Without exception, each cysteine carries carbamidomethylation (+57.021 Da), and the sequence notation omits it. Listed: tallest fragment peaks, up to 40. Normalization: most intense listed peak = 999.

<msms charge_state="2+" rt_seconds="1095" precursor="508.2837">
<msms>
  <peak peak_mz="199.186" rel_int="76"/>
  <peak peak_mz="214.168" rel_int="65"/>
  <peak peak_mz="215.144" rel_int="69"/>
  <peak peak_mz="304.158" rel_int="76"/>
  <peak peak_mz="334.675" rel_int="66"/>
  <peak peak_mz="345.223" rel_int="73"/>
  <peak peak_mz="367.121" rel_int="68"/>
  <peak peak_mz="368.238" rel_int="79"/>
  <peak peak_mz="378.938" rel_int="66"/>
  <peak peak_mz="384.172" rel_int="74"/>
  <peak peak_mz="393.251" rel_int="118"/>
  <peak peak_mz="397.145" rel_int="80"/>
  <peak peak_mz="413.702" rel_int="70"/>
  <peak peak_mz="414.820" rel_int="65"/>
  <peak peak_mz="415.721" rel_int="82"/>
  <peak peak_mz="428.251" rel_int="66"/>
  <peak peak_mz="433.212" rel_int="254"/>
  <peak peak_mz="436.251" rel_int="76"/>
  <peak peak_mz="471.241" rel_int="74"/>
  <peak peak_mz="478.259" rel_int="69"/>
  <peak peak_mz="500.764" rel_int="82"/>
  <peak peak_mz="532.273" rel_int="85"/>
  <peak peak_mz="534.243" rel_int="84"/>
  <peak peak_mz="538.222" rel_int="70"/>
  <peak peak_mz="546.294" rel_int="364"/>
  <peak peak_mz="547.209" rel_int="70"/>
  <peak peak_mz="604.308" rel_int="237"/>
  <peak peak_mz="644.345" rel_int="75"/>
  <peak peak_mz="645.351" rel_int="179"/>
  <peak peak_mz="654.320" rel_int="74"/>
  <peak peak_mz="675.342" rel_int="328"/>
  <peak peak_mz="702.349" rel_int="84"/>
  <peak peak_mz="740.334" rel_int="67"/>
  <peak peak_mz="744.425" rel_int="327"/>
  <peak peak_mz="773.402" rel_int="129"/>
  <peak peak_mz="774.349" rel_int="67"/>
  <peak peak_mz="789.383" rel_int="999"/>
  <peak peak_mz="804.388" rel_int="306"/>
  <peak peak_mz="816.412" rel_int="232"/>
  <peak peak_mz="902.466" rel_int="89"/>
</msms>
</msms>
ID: LISNNELGR
Match confidence: 99%
PTMs: none
Calculated mass: 1014.5458 Da
Error: +6.9 ppm
Share of listed intensity explained: 23%
Backbone bonds with an ion: 5 of 8
Source protein: Hypothetical polysaccharide accessory transport protein (BruAb2_0100, Q579Y3)
Organism: Brucella abortus
Precursor neutral mass: 1014.553 Da
Peaks accounted for: 345.22 y3; 428.25 b4; 702.35 y6; 789.38 y7; 902.47 y8

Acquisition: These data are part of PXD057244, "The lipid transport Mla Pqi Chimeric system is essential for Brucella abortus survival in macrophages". The sample was taken from Brucella abortus. Sample conditions: material: cell lysate; extract: Strep-tag affinity pull-down of MpcA (MagStrep XT beads). Proteolytic enzyme: trypsin. Instrument of acquisition: timsTOF Pro.